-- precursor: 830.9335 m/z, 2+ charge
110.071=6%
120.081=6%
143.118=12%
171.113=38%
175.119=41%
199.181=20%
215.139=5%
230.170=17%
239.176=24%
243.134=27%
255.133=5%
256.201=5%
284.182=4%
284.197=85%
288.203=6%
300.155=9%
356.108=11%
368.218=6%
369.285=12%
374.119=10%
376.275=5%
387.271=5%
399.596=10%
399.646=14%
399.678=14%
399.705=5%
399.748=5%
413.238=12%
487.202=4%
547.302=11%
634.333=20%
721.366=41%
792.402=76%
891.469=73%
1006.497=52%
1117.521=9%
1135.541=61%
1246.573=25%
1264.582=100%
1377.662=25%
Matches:
1. LGLIEEDVASSC[Carbamidomethyl]VLR (confidence 99%)
Modified residues: carbamidomethylation on C12
Chemical formula: C70H121N19O25S
Theoretical neutral mass: 1659.8502 Da
Cleavages seen: 13 of 14
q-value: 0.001
From protein: Serine/arginine repetitive matrix 2 (Srrm2, A0A8I6A2Y2)
Position in protein: 1135-1149
Protein's organism: Rattus norvegicus
Stretches of unproven order: L1-G2
Assigned peaks:
a2 143.118
b2 171.113
y1 175.119
internal-IE-28 215.139
internal-IE 243.134
a3 256.201
b3 284.197
y2 288.203
internal-EED-18 356.108
internal-EED 374.119
y3 387.271
internal-GLIE 413.238
internal-IEED 487.202
y4 547.302
y5 634.333
y6 721.366
y7 792.402
y8 891.469
y9 1006.497
y10-18 1117.521
y10 1135.541
y11-18 1246.573
y11 1264.582
y12 1377.662

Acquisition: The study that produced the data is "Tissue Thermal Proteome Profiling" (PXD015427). Organism: Rattus norvegicus. Proteins were digested with trypsin. Spectra from Q Exactive, fragmentation method HCD.